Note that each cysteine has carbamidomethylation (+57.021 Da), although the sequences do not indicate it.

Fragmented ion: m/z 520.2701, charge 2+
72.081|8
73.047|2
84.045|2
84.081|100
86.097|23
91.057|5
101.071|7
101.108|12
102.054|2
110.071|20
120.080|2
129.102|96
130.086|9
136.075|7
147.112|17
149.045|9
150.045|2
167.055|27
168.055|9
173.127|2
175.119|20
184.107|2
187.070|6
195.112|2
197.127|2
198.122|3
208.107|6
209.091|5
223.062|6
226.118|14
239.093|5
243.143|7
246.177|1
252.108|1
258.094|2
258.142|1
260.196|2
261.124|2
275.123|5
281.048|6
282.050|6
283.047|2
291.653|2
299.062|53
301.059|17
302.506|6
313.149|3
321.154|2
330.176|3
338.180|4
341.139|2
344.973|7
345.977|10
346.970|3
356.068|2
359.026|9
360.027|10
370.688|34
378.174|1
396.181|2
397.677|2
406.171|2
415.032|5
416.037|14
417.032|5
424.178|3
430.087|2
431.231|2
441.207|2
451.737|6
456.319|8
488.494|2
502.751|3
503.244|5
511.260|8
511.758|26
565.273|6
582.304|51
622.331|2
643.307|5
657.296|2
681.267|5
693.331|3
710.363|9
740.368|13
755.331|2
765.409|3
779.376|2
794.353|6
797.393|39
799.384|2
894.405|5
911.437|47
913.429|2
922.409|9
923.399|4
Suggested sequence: KNSQPFYR
Confidence in the match: high
Mods: none
Elemental formula: C47H70N14O13
Mass error: +0.9 ppm
Explained intensity: 40%
Backbone bonds with an ion: 6 of 7
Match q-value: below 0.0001
Measured neutral mass: 1038.526 Da
Labelled peaks:
m/z 175.119: y1
m/z 338.180: y2
m/z 582.304: y4
m/z 291.653: y4^2
m/z 710.363: y5
m/z 797.393: y6
m/z 911.437: y7
m/z 243.143: b2
m/z 330.176: b3
m/z 321.154: y2-17
m/z 565.273: y4-17
m/z 693.331: y5-17
m/z 779.376: y6-18
m/z 894.405: y7-17
m/z 226.118: b2-17
m/z 313.149: b3-17
m/z 441.207: b4-17
m/z 101.108: a1
m/z 511.260: prec-18^2
m/z 511.758: prec-17^2
m/z 84.045: imm Q-17
m/z 84.081: imm K-17
m/z 101.071: imm Q
m/z 120.080: imm F
m/z 136.075: imm Y

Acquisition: Biological source: Nasonia vitripennis. Peptides were produced with trypsin as the protease. Measurements were performed with Q Exactive HF as the instrument.